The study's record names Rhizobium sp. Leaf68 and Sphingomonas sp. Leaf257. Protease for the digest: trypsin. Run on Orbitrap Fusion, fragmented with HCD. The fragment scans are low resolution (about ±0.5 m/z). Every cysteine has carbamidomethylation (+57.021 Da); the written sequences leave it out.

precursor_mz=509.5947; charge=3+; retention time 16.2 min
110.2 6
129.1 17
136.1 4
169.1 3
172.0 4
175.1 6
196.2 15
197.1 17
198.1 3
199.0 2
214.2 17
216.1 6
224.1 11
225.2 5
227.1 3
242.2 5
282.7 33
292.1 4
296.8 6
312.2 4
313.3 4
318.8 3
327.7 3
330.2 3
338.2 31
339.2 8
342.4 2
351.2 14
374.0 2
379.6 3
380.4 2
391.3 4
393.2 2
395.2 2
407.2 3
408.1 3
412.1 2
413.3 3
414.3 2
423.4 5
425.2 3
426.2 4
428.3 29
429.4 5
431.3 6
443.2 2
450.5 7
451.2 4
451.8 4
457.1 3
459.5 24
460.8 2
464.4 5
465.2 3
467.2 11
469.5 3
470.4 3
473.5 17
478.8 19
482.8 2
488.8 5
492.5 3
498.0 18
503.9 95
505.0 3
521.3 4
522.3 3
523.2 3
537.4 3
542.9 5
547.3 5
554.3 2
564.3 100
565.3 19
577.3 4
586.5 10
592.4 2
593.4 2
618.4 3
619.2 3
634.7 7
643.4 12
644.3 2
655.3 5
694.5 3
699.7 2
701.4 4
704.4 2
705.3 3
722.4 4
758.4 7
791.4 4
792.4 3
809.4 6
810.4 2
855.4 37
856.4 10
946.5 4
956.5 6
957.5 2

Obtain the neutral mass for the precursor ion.
Using (m/z − 1.00728) × 3, the mass is 1525.762 Da.

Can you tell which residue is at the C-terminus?
Arginine (R)

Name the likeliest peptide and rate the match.
QLNSKTPGHPEYR
Probability correct: 99%

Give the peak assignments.
immonium H = 110.2, immonium Y = 136.1, y1 = 175.1, a2 = 214.2, b2-H2O = 224.1, b2 = 242.2, y4++ = 282.7, y2 = 338.2, y5++ = 351.2, b4-H2O = 425.2, b4-NH3 = 426.2, y7++ = 428.3, b4 = 443.2, y3 = 467.2, b9-H2O++ = 473.5, y8++ = 478.8, precursor-H2O+++ = 503.9, y4 = 564.3, y4 isotope = 565.3, y10++ or b11-H2O++ = 586.5, y11++ = 643.4, y5 = 701.4, y6 = 758.4, y7 = 855.4, y7 isotope = 856.4, y8 = 956.5, y8 isotope = 957.5

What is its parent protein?
Transketolase (tkt, A0ABU5LTT5, Sphingomonas sanguinis), residues 122 to 134; number of other genes with the same peptide: 3.

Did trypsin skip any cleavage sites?
1 missed, following K5.

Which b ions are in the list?
b2 and b4.

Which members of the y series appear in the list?
y1, y2, y3, y4, y5, y6, y7, y8 and y11.